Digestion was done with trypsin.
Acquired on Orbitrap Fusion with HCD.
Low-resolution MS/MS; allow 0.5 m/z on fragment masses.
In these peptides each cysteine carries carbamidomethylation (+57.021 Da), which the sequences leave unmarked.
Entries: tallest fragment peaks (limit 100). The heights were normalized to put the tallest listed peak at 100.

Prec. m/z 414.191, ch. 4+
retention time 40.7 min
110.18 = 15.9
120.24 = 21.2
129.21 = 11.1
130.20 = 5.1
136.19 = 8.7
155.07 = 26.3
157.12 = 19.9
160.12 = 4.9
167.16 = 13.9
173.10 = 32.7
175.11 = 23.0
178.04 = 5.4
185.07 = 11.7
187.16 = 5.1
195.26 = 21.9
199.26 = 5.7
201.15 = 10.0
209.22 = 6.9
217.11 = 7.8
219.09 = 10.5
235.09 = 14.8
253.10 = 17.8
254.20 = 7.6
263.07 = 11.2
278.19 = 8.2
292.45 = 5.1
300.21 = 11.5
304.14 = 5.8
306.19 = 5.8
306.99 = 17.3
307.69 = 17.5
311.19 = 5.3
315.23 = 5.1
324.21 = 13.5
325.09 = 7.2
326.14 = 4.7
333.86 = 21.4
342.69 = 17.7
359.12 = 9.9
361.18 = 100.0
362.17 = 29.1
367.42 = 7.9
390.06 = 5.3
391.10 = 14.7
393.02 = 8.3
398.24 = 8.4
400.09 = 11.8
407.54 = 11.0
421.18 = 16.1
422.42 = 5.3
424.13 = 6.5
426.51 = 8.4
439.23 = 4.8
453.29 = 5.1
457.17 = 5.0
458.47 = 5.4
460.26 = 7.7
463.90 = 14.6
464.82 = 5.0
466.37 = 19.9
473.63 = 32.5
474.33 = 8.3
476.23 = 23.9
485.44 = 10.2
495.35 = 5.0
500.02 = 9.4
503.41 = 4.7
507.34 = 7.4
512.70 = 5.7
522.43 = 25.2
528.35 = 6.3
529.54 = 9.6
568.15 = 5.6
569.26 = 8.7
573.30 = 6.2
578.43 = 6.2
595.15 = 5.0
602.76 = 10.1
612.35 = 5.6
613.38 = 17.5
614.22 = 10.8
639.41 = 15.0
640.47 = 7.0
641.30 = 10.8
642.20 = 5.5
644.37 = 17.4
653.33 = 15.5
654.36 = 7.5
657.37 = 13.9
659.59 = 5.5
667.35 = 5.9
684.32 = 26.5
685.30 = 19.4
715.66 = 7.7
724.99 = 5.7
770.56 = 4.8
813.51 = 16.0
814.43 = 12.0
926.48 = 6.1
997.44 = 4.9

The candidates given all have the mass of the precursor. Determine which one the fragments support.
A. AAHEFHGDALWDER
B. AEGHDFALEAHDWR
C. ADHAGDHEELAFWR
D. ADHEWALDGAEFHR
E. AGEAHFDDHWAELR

Best fit: B
How many b and y ions does each candidate match? 5 for A, 19 for B, 11 for C, 10 for D and 11 for E.

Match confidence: confident, 99%
Ions assigned: 175.11 y_1 | 361.18 y_2 | 476.23 y_3 | 613.38 y_4 | 684.32 y_5 | 342.69 y_5²⁺ | 813.51 y_6 | 926.48 y_7 | 463.90 y_7²⁺ | 997.44 y_8 | 201.15 b_2 | 657.37 b_6 | 421.18 b_8²⁺ | 157.12 y_1-H2O | 173.10 a_2 | 110.18 imm H | 362.17 y_2 isotope